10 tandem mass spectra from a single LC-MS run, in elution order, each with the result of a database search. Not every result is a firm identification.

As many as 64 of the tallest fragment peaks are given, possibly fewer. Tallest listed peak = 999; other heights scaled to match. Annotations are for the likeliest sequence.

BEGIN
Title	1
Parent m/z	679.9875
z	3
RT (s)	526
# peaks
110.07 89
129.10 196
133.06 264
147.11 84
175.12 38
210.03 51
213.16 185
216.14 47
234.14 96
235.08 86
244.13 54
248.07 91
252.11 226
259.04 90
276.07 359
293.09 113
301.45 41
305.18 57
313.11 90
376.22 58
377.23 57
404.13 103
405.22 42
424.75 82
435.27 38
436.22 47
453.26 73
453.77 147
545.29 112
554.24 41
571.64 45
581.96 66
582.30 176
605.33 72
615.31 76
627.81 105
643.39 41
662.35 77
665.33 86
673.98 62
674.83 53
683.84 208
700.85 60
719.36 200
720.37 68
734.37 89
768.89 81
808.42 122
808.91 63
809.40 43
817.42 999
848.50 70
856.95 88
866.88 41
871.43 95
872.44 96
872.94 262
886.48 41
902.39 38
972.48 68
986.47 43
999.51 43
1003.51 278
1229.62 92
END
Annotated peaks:
m/z 147.11: y1
m/z 234.14: y2
m/z 305.18: y3
m/z 376.22: y4
m/z 605.33: y6
m/z 734.37: y7
m/z 871.43: y8
m/z 436.22: y8++
m/z 972.48: y9
m/z 1229.62: y12
m/z 615.31: y12++
m/z 683.84: y13++
m/z 719.36: y14++
m/z 768.89: y15++
m/z 817.42: y16++
m/z 545.29: y16+++
m/z 276.07: b2
m/z 404.13: b3
m/z 866.88: b16++
m/z 129.10: y1-H2O
m/z 216.14: y2-H2O
m/z 244.13: y5-NH3++
m/z 674.83: y13-H2O++
m/z 808.42: y16-H2O++
m/z 808.91: y16-NH3++
m/z 872.44: y17-H2O++
m/z 872.94: y17-NH3++
m/z 248.07: a2
m/z 673.98: prec-NH3+++
m/z 405.22: int PVAH
m/z 110.07: immonium H
Ranking:
  DC[Carbamidomethyl]QPVAHGTVTHETQAASK isolated at M+1 | very high

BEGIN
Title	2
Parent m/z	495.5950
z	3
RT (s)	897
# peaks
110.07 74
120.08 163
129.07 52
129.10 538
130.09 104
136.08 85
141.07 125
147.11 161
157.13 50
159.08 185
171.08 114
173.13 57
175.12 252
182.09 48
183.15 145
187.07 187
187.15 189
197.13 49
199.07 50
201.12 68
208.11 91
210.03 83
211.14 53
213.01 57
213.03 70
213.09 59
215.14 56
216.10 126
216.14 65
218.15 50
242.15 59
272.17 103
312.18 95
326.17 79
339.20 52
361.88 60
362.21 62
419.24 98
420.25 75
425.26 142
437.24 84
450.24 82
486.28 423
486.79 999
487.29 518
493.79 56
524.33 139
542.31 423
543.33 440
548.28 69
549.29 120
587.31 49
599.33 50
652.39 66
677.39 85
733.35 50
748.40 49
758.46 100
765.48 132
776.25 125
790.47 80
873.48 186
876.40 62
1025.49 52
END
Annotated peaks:
m/z 175.12: y1
m/z 543.33: y5
m/z 272.17: y5++
m/z 758.46: y7
m/z 873.48: y8
m/z 437.24: y8++
m/z 493.79: y9++
m/z 542.31: y10++
m/z 599.33: y11++
m/z 187.07: b2
m/z 159.08: a2
m/z 326.17: int PID
Ranking:
  GETNPIDSKPGTIR | very high

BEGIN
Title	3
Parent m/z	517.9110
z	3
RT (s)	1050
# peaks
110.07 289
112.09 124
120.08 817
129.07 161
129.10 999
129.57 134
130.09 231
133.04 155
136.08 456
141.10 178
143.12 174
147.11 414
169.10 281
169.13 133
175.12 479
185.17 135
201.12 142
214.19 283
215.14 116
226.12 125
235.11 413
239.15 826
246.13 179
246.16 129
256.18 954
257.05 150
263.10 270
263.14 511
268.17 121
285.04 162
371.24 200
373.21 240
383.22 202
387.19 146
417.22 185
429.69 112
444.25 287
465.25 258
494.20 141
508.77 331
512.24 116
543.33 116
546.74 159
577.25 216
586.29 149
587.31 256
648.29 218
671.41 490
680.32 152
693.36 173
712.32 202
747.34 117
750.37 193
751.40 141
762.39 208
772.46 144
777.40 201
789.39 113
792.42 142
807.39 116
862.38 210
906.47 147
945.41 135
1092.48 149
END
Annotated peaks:
m/z 175.12: y1
m/z 246.16: y2
m/z 383.22: y3
m/z 587.31: y5
m/z 747.34: y6
m/z 862.38: y7
m/z 712.32: y12++
m/z 543.33: b5
m/z 945.41: y8-CH4SO
m/z 1092.48: y9-CH4SO
m/z 680.32: y12-CH4SO++
m/z 512.24: prec-NH3+++
m/z 110.07: immonium H
m/z 112.09: immonium R-NH3
m/z 120.08: immonium F
m/z 133.04: immonium C(cam)
Ranking:
  KPAVFM[Oxidation]DC[Carbamidomethyl]GFHAR | high

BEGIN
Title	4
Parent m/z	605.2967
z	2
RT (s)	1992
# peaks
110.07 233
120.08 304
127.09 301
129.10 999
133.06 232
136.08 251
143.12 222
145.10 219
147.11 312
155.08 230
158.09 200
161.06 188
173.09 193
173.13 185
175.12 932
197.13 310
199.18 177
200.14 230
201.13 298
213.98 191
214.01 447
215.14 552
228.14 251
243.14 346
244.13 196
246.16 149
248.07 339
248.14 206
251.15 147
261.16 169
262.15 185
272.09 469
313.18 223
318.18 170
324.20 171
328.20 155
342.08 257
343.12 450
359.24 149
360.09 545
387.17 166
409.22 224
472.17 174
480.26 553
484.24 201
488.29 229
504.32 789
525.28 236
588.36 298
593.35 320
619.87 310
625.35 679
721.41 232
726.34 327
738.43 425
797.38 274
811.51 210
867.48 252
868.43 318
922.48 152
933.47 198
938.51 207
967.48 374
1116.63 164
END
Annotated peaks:
m/z 175.12: y1
m/z 246.16: y2
m/z 359.24: y3
m/z 488.29: y4
m/z 625.35: y5
m/z 313.18: y5++
m/z 738.43: y6
m/z 867.48: y7
m/z 938.51: y8
m/z 272.09: b2
m/z 343.12: b3
m/z 472.17: b4
m/z 158.09: y1-NH3
m/z 721.41: y6-NH3
m/z 525.28: y9-NH3++
m/z 110.07: immonium H
Ranking:
  [Formyl]-DQAELHELAR | high

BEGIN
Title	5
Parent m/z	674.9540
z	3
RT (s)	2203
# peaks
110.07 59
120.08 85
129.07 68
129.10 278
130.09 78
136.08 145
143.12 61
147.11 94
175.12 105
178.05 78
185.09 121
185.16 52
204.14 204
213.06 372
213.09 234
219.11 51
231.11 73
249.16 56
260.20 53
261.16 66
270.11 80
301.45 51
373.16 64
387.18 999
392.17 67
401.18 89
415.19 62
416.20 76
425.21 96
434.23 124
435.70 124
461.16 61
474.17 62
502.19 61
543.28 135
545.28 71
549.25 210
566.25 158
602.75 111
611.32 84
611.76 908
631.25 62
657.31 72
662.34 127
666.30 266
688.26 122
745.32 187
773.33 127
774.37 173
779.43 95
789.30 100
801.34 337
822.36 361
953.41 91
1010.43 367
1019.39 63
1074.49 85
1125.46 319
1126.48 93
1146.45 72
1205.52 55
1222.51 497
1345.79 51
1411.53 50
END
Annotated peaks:
m/z 147.11: y1
m/z 204.14: y2
m/z 434.23: y4
m/z 549.25: y5
m/z 662.34: y6
m/z 822.36: y7
m/z 953.41: y8
m/z 1010.43: y9
m/z 1125.46: y10
m/z 1222.51: y11
m/z 611.76: y11++
m/z 502.19: b4
m/z 631.25: b5
m/z 688.26: b6
m/z 801.34: b7
m/z 401.18: b7++
m/z 129.10: y1-H2O
m/z 130.09: y1-NH3
m/z 602.75: y11-H2O++
m/z 392.17: b7-H2O++
m/z 185.09: int PD-CO
m/z 213.09: int PD
m/z 270.11: int PDG
Ranking:
  M[Oxidation]E[Dehydrated]KDEGIPDGMC[Carbamidomethyl]IDTEGK | very low
  M[Oxidation]EKD[Dehydrated]EGIPDGMC[Carbamidomethyl]IDTEGK | very low
  M[Oxidation]EKDE[Dehydrated]GIPDGMC[Carbamidomethyl]IDTEGK | very low
The peaks do not settle the modification site.

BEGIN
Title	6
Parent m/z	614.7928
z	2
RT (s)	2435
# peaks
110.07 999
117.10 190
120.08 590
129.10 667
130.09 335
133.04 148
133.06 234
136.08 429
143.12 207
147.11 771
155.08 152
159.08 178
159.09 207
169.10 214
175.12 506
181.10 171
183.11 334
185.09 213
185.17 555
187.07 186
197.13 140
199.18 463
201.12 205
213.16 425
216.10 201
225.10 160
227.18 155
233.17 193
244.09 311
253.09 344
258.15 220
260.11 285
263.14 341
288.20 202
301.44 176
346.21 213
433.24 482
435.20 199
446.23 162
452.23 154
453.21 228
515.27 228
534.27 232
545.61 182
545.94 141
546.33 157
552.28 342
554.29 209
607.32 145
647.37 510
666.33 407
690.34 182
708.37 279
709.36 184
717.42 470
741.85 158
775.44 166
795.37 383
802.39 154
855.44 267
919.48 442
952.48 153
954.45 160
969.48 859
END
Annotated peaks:
m/z 175.12: y1
m/z 288.20: y2
m/z 607.32: y4
m/z 708.37: y5
m/z 855.44: y6
m/z 969.48: y7
m/z 260.11: b2
m/z 120.08: immonium F
m/z 133.04: immonium C(cam)
m/z 159.09: immonium W
Ranking:
  VC[Carbamidomethyl]NFTTW[Dioxidation]IR | high

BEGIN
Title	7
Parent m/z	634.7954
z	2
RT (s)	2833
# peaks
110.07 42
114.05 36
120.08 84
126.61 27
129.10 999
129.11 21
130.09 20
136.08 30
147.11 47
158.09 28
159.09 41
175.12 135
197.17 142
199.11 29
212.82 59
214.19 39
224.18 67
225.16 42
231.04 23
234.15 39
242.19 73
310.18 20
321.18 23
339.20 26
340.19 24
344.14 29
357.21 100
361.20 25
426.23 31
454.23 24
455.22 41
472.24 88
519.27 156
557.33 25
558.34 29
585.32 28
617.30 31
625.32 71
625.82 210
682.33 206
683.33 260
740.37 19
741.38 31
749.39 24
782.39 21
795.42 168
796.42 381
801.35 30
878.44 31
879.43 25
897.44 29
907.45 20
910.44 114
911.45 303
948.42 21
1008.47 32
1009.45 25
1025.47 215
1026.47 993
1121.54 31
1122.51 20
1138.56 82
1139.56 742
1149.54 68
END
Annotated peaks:
m/z 147.11: y1
m/z 234.15: y2
m/z 321.18: y3
m/z 782.39: y7
m/z 897.44: y8
m/z 1121.54: y10
m/z 801.35: b7
m/z 948.42: b8
m/z 129.10: y1-H2O
m/z 130.09: y1-NH3
m/z 879.43: y8-H2O
m/z 120.08: immonium F
Ranking:
  M[Oxidation]E[Dehydrated]IDLNSFSSK | very low

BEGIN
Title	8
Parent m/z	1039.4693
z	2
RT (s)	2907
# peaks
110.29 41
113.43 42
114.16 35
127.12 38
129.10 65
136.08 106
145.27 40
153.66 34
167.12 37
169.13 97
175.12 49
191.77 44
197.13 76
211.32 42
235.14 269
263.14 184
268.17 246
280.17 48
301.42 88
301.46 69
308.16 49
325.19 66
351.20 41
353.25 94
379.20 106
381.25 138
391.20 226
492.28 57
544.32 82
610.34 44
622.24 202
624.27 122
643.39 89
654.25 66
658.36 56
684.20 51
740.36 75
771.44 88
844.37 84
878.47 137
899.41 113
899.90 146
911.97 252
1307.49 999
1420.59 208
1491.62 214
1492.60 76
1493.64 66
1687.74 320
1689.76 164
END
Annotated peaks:
m/z 175.12: y1
m/z 622.24: y5
m/z 1307.49: y12
m/z 654.25: y12++
m/z 1420.59: y13
m/z 1491.62: y14
m/z 1687.74: y16
m/z 844.37: y16++
m/z 263.14: b2
m/z 391.20: b3
m/z 658.36: b6
m/z 771.44: b7
m/z 899.41: y17-H2O++
m/z 899.90: y17-NH3++
m/z 235.14: a2
m/z 169.13: int PV-CO
m/z 197.13: int PV
m/z 268.17: int PVA
m/z 325.19: int VQP
m/z 381.25: int PVAL
m/z 136.08: immonium Y
Ranking:
  YVQPVALPNGC[Carbamidomethyl]AADGT[Dehydrated]M[Oxidation]C[Carbamidomethyl]R | low

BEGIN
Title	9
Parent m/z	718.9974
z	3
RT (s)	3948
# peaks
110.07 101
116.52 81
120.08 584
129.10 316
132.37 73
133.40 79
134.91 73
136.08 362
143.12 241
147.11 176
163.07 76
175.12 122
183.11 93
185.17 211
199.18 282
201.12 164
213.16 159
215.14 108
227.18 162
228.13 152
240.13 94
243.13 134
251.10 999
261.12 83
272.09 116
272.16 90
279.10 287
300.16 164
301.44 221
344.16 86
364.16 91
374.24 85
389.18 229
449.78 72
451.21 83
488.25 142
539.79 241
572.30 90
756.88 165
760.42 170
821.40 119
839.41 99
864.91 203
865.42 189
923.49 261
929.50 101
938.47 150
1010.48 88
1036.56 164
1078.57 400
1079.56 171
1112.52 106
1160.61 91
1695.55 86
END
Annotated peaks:
m/z 147.11: y1
m/z 374.24: y3
m/z 1078.57: y9
m/z 539.79: y9++
m/z 756.88: y13++
m/z 821.40: y14++
m/z 864.91: y15++
m/z 938.47: y16++
m/z 279.10: b2
m/z 129.10: y1-H2O
m/z 300.16: y5-H2O++
m/z 251.10: a2
m/z 228.13: int NL
m/z 110.07: immonium H
m/z 120.08: immonium F
m/z 136.08: immonium Y
Ranking:
  DYFSEFTGEPHNLQDVQK isolated at M+1 | high

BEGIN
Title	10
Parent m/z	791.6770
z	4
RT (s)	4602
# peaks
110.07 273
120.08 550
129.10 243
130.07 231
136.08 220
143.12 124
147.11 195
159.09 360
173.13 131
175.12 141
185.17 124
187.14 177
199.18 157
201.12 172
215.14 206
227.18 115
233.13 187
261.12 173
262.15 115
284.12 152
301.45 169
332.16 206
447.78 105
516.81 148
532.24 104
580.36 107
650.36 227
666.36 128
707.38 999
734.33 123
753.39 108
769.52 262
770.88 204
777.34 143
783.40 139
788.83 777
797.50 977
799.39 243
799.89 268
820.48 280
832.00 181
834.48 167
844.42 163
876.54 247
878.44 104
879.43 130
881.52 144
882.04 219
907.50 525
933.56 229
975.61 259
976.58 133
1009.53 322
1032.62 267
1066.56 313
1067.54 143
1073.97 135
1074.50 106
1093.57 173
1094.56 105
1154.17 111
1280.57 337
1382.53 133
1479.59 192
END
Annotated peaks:
m/z 147.11: y1
m/z 1009.53: y9
m/z 770.88: y14++
m/z 844.42: y15++
m/z 1066.56: y19++
m/z 227.18: b2
m/z 834.48: b7
m/z 933.56: b8
m/z 1032.62: b9
m/z 516.81: b9++
m/z 129.10: y1-H2O
m/z 666.36: y6-H2O
m/z 199.18: a2
m/z 284.12: int PAD
m/z 332.16: int IAM[Oxidation]
m/z 532.24: int PADFT
m/z 110.07: immonium H
m/z 120.08: immonium F
Ranking:
  ILSH[Carbamidomethyl]NVIVVIAM[Oxidation]LFPADFTPEVHVSVDK | very low

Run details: The sample was sourced from Danio rerio. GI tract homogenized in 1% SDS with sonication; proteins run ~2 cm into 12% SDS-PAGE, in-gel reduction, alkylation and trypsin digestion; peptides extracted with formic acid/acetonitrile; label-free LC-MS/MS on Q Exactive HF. The sample: material: gastrointestinal tract. Digestion protease: trypsin. The measurements used Q Exactive HF as the mass spectrometer and HCD for fragmentation.